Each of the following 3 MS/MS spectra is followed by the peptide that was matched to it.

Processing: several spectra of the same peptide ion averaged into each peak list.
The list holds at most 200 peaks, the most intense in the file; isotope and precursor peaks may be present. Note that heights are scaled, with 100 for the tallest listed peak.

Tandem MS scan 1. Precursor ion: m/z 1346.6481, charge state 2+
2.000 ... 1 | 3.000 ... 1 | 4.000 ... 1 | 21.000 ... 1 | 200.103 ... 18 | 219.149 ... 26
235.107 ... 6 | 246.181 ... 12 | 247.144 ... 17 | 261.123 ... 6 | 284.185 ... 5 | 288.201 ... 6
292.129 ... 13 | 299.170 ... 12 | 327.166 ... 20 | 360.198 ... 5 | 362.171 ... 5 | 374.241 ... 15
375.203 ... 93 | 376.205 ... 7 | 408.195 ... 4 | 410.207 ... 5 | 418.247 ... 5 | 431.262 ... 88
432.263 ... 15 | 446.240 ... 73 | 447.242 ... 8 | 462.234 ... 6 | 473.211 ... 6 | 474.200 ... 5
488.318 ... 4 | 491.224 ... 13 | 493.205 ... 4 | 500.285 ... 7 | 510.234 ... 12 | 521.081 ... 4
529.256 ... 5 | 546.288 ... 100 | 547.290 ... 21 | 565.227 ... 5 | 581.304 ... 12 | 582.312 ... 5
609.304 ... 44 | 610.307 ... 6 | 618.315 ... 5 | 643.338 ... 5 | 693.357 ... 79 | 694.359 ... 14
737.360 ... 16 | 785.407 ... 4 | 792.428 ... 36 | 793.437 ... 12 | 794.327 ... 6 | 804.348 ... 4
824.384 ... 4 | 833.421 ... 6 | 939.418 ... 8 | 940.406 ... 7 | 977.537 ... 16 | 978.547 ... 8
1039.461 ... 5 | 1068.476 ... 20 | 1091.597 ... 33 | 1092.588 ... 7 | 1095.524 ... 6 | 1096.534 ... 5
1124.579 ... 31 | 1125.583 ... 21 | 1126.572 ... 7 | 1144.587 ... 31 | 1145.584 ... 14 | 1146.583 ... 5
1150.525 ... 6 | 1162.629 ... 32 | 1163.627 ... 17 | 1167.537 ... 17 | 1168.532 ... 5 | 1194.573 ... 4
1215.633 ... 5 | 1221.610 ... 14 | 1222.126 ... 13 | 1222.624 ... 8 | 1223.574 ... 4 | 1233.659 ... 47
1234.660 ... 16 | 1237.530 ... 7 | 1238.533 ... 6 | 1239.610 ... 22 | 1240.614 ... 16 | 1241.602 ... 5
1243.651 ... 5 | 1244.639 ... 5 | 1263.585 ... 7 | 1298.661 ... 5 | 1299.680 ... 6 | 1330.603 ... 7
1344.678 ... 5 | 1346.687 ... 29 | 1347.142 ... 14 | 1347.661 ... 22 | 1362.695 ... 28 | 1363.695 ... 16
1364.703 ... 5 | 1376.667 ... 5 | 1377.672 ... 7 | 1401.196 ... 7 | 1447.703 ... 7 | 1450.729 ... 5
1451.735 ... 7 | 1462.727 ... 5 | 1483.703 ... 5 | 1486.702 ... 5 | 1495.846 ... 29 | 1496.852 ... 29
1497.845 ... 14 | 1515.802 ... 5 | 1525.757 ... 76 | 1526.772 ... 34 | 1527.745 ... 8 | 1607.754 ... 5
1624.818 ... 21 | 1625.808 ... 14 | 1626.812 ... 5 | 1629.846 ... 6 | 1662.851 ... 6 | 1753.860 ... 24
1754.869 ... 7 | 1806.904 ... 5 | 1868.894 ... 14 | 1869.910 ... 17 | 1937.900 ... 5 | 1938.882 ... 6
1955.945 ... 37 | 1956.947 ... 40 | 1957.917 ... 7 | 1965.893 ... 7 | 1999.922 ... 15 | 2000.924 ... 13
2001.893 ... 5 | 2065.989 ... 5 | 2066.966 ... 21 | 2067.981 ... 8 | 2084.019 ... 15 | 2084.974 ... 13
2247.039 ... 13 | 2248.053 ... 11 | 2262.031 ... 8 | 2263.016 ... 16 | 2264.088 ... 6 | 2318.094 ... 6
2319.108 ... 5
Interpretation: FVQAYQSDEVYEAANKVFN[Deamidated]GGAVKG
ID confidence: fairly high
Runners-up: FVQAYQSDEVYEAANKVFGN[Deamidated]GAVKG - very low
PTMs: deamidation on N19; Chemical formula: C121H178N30O40; Explained intensity: 56%; Residues the ladder does not order: F1-V2, K16-G20, A22-G25
Fragment annotation, assuming the first: 375.203 b3+; 431.262 y5+; 1525.757 y15+; 446.240 b4+; 1233.659 y13+; 609.304 b5+; 1956.947 y19+ M+1; 1955.945 y19+; 1526.772 y15+ M+1; 1091.597 y11+; 1162.629 y12+; 1362.695 y14+; 219.149 a2+; 1753.860 y17+; 1624.818 y16+; 2066.966 y20-NH3+; 1068.476 b9+; 200.103 internal QA; 247.144 b2+; 1163.627 y12+ M+1; 1167.537 b10+; 1869.910 y18+ M+1; 977.537 y10+; 1234.660 y13+ M+1; 737.360 b6+; 1363.695 y14+ M+1; 2263.016 b20+ M+1; 374.241 y4+; 432.263 y5+ M+1; 2084.019 y20+; 1868.894 y18+; 1625.808 y16+ M+1; 491.224 internal QAYQ; 292.129 internal YQ; 2247.039 y21+; 299.170 internal VQA; 581.304 a5+; 2248.053 y21+ M+1; 447.242 b4+ M+1; 939.418 b8+; 2262.031 b20+; 2067.981 y20-NH3+ M+1; 978.547 y10+ M+1; 376.205 b3+ M+1; 1754.869 y17+ M+1; 1092.588 y11+ M+1; 1330.603 b11+; 940.406 b8+ M+1; 2318.094 y22+; 1938.882 y19-H2O+ M+1; 610.307 b5+ M+1; 235.107 internal AY; 462.234 internal VQAY; 1150.525 b10-NH3+; 582.312 a5+ M+1; 1364.703 y14+ M+2; 2065.989 y20-H2O+; 418.247 a4+; 1168.532 b10+ M+1; 1344.678 y14-H2O+; 362.171 internal VFN[Deamidated]; 1937.900 y19-H2O+; 1626.812 y16+ M+2; 2319.108 y22+ M+1; 1223.574 y23++; 824.384 b7+

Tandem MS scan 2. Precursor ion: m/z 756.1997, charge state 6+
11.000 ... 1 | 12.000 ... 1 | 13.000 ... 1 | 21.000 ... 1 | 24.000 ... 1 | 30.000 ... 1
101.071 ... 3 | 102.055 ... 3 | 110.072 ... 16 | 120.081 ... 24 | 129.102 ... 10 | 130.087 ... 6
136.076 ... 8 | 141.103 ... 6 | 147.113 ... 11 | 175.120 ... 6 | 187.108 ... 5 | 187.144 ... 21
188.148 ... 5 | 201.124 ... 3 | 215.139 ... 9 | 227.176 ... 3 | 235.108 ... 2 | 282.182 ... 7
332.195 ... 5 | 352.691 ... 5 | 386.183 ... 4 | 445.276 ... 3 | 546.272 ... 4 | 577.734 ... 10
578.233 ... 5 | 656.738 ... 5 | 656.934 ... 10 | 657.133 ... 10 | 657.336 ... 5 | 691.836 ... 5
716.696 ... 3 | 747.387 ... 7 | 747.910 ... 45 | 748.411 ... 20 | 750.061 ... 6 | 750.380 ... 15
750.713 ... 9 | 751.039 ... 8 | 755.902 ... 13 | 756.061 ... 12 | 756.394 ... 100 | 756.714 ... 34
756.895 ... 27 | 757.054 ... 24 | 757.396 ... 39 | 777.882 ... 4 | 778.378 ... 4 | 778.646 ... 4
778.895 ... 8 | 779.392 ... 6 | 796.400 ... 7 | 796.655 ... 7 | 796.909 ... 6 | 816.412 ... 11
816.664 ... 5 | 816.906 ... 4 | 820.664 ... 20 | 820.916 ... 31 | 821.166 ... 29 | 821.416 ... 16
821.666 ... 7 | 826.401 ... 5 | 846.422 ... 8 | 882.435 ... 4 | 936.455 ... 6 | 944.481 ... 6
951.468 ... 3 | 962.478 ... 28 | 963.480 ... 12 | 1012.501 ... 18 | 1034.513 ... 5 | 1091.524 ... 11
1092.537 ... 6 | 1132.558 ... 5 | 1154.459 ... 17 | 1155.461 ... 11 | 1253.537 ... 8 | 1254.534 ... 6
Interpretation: FTHPFM[Oxidation]DFDVPAILGDHVTLDAGTGAVHTAPGHGPDDYVIGQK
ID confidence: fairly high
PTMs: oxidation on M6; Chemical formula: C204H299N53O63S; Explained intensity: 26%; Residues the ladder does not order: F1-H3, P4-D9, P11-L14, G15-V18, T19-D21, A22-V27, T29-A30, P31-H33, P35-V39, G41-Q42
Fragment annotation: 962.478 y29+++; 120.081 imm F; 1154.459 b9+; 110.072 imm H; 1091.524 y10+; 147.113 y1+; 1155.461 b9+ M+1; 577.734 b9++; 129.102 y1-H2O+; 846.422 y16++; 136.076 imm Y; 1253.537 b10+; 282.182 internal PAI; 1092.537 y10+ M+1; 1254.534 b10+ M+1; 130.087 y1-NH3+; 826.401 y25+++; 332.195 y3+; 691.836 y13++; 1034.513 y9+; 578.233 b9++ M+1; 777.882 y15++; 778.378 y15++ M+1; 386.183 b3+; 546.272 y10++; 101.071 imm Q; 951.468 y19-NH3++; 445.276 y4+; 716.696 y22+++

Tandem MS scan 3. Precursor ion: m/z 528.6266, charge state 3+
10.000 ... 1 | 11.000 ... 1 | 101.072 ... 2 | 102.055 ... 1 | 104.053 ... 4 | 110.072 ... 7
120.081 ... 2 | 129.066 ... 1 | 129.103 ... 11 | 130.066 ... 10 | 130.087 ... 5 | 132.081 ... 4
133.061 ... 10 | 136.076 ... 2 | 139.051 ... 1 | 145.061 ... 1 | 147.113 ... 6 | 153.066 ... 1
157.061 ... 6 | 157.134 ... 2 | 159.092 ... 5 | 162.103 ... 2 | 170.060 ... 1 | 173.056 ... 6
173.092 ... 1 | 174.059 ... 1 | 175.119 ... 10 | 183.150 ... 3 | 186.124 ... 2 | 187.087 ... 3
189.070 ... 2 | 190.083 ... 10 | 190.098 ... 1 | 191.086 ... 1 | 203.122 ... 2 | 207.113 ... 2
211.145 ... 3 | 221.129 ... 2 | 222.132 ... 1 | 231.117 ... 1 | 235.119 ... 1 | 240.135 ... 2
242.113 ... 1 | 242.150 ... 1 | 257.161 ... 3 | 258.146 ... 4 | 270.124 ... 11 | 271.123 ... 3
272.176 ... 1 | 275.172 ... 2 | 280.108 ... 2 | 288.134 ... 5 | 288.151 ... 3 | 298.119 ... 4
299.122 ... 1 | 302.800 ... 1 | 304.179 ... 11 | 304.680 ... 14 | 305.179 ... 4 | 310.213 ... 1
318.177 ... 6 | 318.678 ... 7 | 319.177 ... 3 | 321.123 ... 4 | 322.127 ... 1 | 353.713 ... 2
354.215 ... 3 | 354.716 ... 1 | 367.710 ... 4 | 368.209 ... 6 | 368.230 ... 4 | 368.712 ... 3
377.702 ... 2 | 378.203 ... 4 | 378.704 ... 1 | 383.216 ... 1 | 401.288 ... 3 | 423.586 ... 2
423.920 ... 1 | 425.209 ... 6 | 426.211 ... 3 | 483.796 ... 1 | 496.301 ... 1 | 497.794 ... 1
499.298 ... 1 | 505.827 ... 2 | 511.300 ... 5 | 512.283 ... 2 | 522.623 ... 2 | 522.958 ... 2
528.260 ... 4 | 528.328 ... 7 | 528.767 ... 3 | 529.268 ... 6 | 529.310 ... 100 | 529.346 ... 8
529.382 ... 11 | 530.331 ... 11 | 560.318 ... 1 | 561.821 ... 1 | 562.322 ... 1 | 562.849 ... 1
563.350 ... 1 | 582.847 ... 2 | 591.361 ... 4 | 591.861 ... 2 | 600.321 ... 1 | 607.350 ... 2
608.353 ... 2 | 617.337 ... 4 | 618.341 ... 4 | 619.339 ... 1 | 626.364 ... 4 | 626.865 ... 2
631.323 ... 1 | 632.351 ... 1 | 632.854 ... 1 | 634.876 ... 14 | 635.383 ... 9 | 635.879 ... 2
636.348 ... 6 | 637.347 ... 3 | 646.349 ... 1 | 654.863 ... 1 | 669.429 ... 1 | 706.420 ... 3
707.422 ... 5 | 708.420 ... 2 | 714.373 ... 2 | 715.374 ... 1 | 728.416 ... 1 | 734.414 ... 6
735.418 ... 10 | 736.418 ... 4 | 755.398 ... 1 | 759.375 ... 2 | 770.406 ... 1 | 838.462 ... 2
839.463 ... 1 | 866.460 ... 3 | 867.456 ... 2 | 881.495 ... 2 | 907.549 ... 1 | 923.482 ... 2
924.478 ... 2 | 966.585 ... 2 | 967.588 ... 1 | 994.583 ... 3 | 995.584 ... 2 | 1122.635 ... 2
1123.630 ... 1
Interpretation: EWSGNGKRPLALQK
ID confidence: high
PTMs: none; Chemical formula: C70H114N22O20; Explained intensity: 18%; Residues the ladder does not order: E1-W2, G6-R8, P9-L12
Fragment annotation: 634.876 y12++; 129.103 y1-H2O+; 635.383 y12++ M+1; 147.113 y1+; 159.092 imm W; 130.087 y1-NH3+; 288.134 a2+; 258.146 y2-NH3+; 591.361 y11++; 298.119 b2-H2O+; 626.364 y12-NH3++; 257.161 y2-H2O+; 101.072 imm Q; 522.958 parent-H2O+++ M+1; 591.861 y11++ M+1; 635.879 y12++ M+2; 626.865 y12-NH3++ M+1; 275.172 y2+; 522.623 parent-H2O+++; 423.586 y12+++; 505.827 y9++; 582.847 y11-NH3++; 669.429 y6+; 562.849 y10++; 102.055 a1+; 646.349 b12-H2O++; 299.122 b2-H2O+ M+1; 423.920 y12+++ M+1; 563.350 y10++ M+1

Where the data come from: The biological material was derived from Escherichia coli. How were the ions fragmented? By HCD.